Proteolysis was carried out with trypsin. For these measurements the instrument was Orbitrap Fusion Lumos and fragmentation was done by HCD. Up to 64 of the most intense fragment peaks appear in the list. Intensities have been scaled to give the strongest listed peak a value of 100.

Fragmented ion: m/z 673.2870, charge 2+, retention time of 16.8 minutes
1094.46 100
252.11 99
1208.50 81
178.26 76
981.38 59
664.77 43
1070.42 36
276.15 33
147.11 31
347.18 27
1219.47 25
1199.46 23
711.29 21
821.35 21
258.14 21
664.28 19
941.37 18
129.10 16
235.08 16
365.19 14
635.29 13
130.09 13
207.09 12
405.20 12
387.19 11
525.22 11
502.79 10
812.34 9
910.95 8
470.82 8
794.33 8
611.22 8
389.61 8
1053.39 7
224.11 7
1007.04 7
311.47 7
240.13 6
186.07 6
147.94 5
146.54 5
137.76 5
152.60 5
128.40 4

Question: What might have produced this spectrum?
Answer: HNLC[+57.0215]GETEEEK (prob. 0.99)

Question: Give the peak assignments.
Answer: y1 (147.11) | y2 (276.15) | y3 (405.20) | y5 (635.29) | y7 (821.35) | y8 (981.38) | y9 (1094.46) | y10 (1208.50) | b2 (252.11) | b3 (365.19) | b4 (525.22) | b6 (711.29) | b7 (812.34) | b8 (941.37) | b9 (1070.42) | b10 (1199.46) | y1-H2O (129.10) | y1-NH3 (130.09) | y2-H2O (258.14) | y3-H2O (387.19) | b2-NH3 (235.08) | b3-H2O (347.18) | b7-H2O (794.33) | b9-NH3 (1053.39) | a2 (224.11) | p-H2O²⁺ (664.28) | p-NH3²⁺ (664.77)

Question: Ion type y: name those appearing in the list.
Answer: y1, y2, y3, y5, y7, y8, y9 and y10.

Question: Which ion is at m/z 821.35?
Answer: The m/z 821.35 peak is y7, meaning the last 7 residues (GETEEEK), charge 1+.